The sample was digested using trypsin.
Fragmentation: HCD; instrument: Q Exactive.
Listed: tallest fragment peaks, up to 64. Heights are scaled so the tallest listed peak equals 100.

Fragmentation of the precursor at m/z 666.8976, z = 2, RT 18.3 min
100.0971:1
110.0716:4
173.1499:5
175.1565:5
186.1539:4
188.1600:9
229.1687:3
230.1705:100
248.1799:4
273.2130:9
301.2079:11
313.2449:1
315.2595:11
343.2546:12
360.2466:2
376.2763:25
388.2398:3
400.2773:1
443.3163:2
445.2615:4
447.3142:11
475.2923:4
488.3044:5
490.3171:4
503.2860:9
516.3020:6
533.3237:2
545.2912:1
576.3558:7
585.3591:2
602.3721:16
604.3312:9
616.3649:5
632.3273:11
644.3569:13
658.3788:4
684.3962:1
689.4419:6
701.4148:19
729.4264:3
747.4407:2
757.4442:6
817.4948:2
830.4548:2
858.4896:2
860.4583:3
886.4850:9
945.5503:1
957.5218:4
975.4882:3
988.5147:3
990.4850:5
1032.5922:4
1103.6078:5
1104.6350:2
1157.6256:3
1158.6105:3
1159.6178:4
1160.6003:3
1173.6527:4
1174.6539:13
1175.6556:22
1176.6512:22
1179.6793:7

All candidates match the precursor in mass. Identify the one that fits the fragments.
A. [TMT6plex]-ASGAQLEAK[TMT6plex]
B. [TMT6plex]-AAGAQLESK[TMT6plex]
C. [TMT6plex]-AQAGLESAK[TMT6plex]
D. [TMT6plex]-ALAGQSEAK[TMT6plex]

Option: A; peptide: [TMT6plex]-ASGAQLEAK[TMT6plex]. Matching the b and y ions to the spectrum gives 15 for A, 4 for B, 6 for C and 8 for D.

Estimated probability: 0.99
Fragment assignments: {"230.1705": "whole tag", "273.2130": "a1", "301.2079": "b1", "360.2466": "a2", "376.2763": "y1", "388.2398": "b2", "445.2615": "b3", "447.3142": "y2", "488.3044": "a4", "516.3020": "b4", "576.3558": "y3", "616.3649": "a5", "644.3569": "b5", "689.4419": "y4", "757.4442": "b6", "817.4948": "y5", "858.4896": "a7", "886.4850": "b7", "945.5503": "y7", "957.5218": "b8", "1032.5922": "y8"}